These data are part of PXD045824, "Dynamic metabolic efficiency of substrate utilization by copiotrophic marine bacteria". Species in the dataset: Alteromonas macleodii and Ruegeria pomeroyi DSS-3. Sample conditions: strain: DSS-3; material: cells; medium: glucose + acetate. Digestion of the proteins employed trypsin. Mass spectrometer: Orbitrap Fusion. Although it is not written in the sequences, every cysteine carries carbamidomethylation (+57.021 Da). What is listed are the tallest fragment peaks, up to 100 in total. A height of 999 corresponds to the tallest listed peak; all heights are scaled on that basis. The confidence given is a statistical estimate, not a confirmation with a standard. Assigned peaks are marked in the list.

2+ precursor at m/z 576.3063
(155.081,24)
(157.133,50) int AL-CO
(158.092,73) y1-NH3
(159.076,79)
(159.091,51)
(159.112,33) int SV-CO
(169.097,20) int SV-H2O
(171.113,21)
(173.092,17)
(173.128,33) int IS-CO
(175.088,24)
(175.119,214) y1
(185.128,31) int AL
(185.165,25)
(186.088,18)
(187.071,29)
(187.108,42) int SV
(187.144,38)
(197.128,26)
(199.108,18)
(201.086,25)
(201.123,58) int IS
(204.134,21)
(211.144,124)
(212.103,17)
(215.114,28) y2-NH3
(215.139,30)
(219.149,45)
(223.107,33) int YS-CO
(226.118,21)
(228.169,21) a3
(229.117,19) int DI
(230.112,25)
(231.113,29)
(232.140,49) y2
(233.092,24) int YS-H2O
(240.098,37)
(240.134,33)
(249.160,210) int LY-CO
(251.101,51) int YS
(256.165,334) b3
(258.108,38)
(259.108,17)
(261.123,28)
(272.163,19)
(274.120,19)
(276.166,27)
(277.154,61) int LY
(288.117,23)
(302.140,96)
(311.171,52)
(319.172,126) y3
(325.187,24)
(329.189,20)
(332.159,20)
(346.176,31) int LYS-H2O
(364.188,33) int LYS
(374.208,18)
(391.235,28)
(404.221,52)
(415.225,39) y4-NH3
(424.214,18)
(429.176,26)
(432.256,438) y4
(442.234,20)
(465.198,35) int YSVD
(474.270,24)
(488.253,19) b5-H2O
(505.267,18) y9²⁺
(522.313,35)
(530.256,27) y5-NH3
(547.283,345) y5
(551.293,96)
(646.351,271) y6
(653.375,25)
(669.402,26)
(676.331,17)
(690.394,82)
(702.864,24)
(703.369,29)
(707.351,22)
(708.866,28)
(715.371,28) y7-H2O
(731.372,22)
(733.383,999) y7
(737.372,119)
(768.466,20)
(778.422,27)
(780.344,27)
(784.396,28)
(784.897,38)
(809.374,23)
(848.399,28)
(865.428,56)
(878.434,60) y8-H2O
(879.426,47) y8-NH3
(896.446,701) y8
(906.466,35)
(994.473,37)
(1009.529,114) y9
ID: AALYSVDISGR
Probability correct: 0.99
Elemental formula: C50H82N14O17
Monoisotopic mass: 1150.5982 Da
Precursor mass error: -0.2 ppm
Intensity explained: 68%
Backbone bonds with an ion: 9 of 10
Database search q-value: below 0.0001
Source protein: Tol-Pal system protein TolB (tolB, Q5LNU4)
Protein positions: 408-418
Species: Ruegeria pomeroyi
Observed mass: 1150.598 Da
Residues the ladder does not order: none